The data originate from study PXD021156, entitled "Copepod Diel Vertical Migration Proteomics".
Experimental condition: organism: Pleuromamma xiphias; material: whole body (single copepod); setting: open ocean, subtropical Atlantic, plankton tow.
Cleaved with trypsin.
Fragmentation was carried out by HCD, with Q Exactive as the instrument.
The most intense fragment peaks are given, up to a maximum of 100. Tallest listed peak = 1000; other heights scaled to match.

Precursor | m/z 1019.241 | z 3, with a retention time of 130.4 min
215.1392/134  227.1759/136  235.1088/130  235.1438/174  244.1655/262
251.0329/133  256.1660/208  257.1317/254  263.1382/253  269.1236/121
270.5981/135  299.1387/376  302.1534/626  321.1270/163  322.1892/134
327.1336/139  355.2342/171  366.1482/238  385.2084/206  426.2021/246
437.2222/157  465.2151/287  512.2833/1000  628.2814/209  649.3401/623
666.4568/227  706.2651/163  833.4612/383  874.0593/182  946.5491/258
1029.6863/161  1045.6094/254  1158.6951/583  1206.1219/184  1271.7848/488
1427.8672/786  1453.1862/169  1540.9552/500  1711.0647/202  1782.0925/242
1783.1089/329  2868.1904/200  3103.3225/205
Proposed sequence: AMVYYMSTTIIAAVLGVILVLAIHPGNPK (0.99)
Chemical formula: C143H235N33O36S2
Matched intensity: 77%
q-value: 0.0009
Measured neutral mass: 3054.701 Da
Order not shown by the fragments: A1-V3, M6-I11, A13-V14, G16-V17, A22-I23, P25-N27, P28-K29
Identified fragments:
int(TI)	215.1392
int(II)	227.1759
int(VY-CO)	235.1438
y2	244.1655
int(IAA)	256.1660
int(VY)	263.1382
int(PGN)	269.1236
int(YY-CO)	299.1387
b3	302.1534
int(AIH)	322.1892
int(YY)	327.1336
int(IAAV)	355.2342
int(VYY)	426.2021
a4	437.2222
b4	465.2151
y5	512.2833
b5	628.2814
y6	649.3401
y8	833.4612
y9	946.5491
y10	1045.6094
y11	1158.6951
y12	1271.7848
y14	1427.8672
y15	1540.9552
y17	1711.0647
y18	1782.0925
y18 13C	1783.1089